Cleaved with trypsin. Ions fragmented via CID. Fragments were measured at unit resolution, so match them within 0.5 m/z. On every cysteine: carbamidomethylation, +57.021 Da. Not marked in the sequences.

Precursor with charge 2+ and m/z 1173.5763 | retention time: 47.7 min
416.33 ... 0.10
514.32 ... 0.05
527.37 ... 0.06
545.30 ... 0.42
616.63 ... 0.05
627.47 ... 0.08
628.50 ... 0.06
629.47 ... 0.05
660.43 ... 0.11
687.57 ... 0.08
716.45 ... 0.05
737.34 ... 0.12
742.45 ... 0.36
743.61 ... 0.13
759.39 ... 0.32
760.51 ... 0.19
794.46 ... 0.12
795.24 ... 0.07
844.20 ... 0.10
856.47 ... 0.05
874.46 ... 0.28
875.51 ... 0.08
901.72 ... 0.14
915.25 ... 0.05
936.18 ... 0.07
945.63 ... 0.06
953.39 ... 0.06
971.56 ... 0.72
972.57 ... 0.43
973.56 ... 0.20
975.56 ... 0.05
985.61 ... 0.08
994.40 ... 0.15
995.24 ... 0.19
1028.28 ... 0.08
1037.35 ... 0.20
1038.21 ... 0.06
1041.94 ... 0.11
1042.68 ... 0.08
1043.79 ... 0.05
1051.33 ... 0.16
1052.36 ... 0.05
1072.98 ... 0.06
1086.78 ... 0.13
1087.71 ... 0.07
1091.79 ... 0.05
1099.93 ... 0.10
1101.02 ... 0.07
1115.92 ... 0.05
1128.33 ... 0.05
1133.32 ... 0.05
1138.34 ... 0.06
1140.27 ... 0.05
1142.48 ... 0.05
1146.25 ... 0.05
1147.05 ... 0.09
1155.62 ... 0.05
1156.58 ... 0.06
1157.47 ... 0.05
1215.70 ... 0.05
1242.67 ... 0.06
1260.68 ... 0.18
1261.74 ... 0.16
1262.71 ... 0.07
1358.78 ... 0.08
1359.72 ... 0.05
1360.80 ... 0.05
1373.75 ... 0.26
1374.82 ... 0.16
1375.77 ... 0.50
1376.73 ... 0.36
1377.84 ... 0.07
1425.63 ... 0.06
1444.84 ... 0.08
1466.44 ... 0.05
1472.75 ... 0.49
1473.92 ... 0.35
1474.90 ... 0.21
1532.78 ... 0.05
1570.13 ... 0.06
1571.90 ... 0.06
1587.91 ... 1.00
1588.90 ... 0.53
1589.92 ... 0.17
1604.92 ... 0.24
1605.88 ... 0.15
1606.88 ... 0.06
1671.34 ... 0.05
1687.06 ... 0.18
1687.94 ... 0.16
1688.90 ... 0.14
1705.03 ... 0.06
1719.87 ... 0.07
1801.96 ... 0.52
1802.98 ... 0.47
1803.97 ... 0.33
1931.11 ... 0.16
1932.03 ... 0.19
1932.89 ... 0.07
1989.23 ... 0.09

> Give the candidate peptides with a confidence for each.
PFLLRDGGDCELVDVDEGIVK [very high, 99%]

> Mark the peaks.
y4 416.33
y5 545.30
y6 660.43
y7 759.39
y8 874.46
y9 973.56
y10 1086.78
y11 1215.70
y12 1375.77
y15 1604.92
y16 1719.87
y18^2 995.24
b5 627.47
b6 742.45
b9 971.56
b11 1260.68
b12 1373.75
b12^2 687.57
b13 1472.75
b14 1587.91
b15^2 844.20
b16 1801.96
b16^2 901.72
y5-18 527.37
y12-17 1358.78
b11-18 1242.67
a13 1444.84
b19^2 or y19^2 1051.33
b6 iso1 743.61
y7 iso1 760.51
y8 iso1 875.51
b9 iso1 972.57
y10 iso1 1087.71
b11 iso1 1261.74
y12-17 iso1 1359.72
b12 iso1 1374.82
y12 iso1 1376.73
b13 iso1 1473.92
b14 iso1 1588.90
y15 iso1 1605.88
b16 iso1 1802.98

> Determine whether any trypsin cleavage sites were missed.
Uncut after R5; total 1.

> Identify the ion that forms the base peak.
It is b14 at m/z 1587.91: the first 14 residues (PFLLRDGGDCELVD), charge 1+.